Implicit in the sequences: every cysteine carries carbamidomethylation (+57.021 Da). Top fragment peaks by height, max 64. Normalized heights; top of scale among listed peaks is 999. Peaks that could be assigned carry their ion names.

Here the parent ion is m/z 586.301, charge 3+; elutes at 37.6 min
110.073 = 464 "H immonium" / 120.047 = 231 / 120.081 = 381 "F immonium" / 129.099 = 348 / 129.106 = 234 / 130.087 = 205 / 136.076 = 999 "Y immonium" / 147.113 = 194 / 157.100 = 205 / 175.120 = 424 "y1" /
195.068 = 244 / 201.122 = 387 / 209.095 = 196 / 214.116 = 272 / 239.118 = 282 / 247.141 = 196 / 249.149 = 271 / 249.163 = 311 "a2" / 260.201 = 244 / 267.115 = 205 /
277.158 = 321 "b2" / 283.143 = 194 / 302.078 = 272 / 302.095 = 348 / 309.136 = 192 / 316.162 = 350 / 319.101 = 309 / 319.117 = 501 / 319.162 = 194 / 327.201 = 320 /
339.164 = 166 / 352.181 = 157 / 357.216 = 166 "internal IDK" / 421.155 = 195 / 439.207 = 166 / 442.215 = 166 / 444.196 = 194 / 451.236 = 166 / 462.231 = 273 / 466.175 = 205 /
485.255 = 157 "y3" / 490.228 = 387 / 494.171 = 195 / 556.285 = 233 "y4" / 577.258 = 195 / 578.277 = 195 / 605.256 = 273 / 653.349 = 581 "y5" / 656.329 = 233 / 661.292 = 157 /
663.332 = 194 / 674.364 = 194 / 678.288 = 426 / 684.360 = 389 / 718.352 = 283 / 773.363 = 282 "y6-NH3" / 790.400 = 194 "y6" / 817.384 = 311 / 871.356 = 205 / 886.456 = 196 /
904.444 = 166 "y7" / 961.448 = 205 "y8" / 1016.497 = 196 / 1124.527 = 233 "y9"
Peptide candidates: {"YIIDKYGNHPAFYR": "99%"}
Modified residues: none | Elemental formula: C84H117N21O21 | Matched intensity: 30% | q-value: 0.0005 | Protein match: Glycoprotein endo-alpha-1,2-mannosidase (Manea, Q6NXH2) | Protein's organism: Mus musculus

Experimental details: The sample was prepared from Mus musculus. The sample: material: testis; genotype: PRSS37-EGFP knock-in heterozygous; extract: anti-GFP immunoprecipitation. Digestion protease: trypsin. Acquisition was done on TripleTOF 5600.